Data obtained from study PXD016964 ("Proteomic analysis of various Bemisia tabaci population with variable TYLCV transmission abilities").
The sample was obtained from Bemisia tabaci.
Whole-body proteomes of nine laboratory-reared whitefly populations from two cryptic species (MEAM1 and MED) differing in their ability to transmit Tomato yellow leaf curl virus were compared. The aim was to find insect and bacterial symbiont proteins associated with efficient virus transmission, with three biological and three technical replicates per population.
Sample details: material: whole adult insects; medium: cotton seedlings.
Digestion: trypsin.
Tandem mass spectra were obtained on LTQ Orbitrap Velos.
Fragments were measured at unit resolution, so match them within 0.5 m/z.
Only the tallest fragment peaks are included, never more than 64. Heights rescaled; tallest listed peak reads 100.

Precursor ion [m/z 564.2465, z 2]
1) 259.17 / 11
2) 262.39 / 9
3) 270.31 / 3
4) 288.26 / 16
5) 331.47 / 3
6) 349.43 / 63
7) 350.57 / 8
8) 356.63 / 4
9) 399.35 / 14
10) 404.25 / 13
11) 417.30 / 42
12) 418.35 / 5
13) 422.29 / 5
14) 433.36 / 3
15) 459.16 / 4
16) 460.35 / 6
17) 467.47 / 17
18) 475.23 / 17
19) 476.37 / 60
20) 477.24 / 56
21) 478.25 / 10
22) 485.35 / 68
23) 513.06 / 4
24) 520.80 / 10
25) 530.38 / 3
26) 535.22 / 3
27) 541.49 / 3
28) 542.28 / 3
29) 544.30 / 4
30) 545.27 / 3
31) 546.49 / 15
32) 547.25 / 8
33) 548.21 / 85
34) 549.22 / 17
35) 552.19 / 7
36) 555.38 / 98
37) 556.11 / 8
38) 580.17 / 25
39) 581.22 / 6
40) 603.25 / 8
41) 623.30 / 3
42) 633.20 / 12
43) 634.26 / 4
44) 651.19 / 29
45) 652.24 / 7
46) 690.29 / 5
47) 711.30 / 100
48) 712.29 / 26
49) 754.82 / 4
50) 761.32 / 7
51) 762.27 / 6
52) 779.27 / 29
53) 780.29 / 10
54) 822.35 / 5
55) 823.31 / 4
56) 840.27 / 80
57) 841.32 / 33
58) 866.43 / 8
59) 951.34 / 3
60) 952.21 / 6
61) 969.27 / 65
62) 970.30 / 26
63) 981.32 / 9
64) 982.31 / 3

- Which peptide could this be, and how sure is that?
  {"SAEEYAQSDK": "99%"}

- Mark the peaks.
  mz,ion
548.21,y5
711.30,y6
840.27,y7
969.27,y8
485.35,y8(2+)
520.80,y9(2+)
288.26,b3
417.30,b4
580.17,b5
651.19,b6
779.27,b7
866.43,b8
981.32,b9
459.16,y4-18
822.35,y7-18
951.34,y8-18
633.20,b6-18
761.32,b7-18
552.19,a5
555.38,prec-18(2+)
418.35,b4 13C
549.22,y5 13C
581.22,b5 13C
634.26,b6-18 13C
652.24,b6 13C
712.29,y6 13C
780.29,b7 13C
841.32,y7 13C
970.30,y8 13C
982.31,b9 13C

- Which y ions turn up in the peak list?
  y5, y6, y7, y8 and y9.

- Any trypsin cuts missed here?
  It has none.

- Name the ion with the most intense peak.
  The peak at m/z 711.30 belongs to y6, i.e. the last 6 residues (YAQSDK), charge 1+.

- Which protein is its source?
  Heat shock 70 kDa protein cognate 5 (BEMITA_LOCUS1721, A0A9P0C5N3), residues 569 to 578 (other genes whose proteins hold it: 1).